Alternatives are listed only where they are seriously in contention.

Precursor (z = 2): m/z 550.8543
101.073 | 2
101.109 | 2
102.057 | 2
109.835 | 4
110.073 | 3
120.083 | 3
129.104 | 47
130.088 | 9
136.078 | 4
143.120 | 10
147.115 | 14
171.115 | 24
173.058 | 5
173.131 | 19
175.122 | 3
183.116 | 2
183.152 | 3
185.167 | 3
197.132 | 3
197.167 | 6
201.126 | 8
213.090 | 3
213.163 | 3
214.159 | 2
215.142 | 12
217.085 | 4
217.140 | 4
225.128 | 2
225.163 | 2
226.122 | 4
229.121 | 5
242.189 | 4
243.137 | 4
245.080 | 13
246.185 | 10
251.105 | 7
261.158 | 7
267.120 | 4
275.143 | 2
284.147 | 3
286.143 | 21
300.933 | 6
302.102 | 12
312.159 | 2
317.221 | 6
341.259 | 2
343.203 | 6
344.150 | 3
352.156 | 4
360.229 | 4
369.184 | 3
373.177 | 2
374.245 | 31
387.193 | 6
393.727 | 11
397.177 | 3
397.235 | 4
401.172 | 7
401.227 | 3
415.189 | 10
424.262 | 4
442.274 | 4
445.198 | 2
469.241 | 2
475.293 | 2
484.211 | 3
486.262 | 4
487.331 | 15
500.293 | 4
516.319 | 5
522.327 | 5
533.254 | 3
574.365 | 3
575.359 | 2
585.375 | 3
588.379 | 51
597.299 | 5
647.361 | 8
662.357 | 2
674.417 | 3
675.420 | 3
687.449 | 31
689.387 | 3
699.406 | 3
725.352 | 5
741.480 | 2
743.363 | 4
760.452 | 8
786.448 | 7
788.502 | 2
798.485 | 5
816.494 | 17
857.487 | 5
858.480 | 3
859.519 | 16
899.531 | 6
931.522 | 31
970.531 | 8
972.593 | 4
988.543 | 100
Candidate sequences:
- KIVIMGVVNK, 0.90
Formula: C50H93N13O12S
Theoretical neutral mass: 1099.6787 Da
Explained intensity: 18%
Cleavages seen: 8 of 9
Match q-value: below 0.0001
Residues whose order the peaks leave open: G6-V7
Marked peaks: {"147.115": "y1+", "261.158": "y2+", "360.229": "y3+", "516.319": "y5+", "647.361": "y6+", "760.452": "y7+", "859.519": "y8+", "972.593": "y9+", "242.189": "b2+", "341.259": "b3+", "741.480": "b7+", "129.104": "y1-H2O+", "130.088": "y1-NH3+", "343.203": "y3-NH3+", "442.274": "y4-NH3+", "225.163": "b2-NH3+", "101.109": "a1+"}

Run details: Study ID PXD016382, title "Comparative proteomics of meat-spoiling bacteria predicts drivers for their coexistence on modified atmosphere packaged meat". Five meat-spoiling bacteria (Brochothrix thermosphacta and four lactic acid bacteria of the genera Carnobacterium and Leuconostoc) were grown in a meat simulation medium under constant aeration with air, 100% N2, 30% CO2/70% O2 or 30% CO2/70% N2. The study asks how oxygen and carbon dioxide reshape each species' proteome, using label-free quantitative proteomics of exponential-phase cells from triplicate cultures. Recorded for this sample: material: bacterial cells; medium: meat simulation medium; time: exponential growth phase. Enzyme used for proteolysis: trypsin. The measurements used Q Exactive HF-X as the mass spectrometer and HCD for fragmentation.